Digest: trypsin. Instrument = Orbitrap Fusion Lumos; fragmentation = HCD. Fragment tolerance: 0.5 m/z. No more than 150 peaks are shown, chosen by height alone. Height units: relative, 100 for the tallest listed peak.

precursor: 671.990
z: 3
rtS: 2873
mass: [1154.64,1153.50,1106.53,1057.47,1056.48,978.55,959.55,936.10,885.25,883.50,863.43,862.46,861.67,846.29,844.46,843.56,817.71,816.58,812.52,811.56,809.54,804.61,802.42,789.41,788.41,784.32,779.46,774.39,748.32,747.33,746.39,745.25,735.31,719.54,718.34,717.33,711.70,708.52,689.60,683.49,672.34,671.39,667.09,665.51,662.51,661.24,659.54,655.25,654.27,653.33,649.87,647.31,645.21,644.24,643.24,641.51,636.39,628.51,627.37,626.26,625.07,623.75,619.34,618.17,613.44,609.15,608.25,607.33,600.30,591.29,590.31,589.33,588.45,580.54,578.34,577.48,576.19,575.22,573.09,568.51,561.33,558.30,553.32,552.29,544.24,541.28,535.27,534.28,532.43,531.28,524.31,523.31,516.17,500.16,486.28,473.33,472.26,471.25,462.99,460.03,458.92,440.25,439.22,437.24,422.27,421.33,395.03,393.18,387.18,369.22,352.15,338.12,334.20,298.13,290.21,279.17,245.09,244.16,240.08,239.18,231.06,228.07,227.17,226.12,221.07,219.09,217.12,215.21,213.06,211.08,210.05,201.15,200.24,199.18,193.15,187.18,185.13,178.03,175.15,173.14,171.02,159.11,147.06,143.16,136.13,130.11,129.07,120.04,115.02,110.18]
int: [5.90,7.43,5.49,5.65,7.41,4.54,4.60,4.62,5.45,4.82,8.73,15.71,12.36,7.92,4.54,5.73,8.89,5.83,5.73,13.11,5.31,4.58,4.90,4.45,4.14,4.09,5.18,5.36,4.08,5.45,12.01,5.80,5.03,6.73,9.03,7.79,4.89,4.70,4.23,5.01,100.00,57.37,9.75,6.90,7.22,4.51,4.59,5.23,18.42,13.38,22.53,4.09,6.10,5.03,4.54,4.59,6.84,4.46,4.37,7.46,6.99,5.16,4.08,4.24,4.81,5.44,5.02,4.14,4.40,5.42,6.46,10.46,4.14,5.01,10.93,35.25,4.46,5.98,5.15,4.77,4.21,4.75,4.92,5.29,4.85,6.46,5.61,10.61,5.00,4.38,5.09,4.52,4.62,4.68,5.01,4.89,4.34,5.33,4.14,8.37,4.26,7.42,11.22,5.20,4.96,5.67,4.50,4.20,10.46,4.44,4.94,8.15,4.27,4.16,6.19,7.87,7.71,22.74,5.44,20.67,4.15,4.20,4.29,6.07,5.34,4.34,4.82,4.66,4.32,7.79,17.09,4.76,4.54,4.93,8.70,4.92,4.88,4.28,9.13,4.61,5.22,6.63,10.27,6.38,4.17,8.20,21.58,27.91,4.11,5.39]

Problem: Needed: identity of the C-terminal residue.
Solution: Arginine [R].

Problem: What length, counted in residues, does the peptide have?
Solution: 19 residues.

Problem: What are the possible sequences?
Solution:
1. SEGSSVNLSPPLEQCVPDR [99%]

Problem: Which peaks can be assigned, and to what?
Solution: y(10)^2 (577.48), y(3) (387.18), y(5) (589.33), y(1) (175.15), y(7) (846.29), y(6) (717.33), y(10) (1153.50), y(9) (1056.48), y(2) (290.21), y(10) isotope (1154.64), y(9) isotope (1057.47), b(8) (774.39), y(4) (486.28), b(2) (217.12), y(8) (959.55), b(7) (661.24)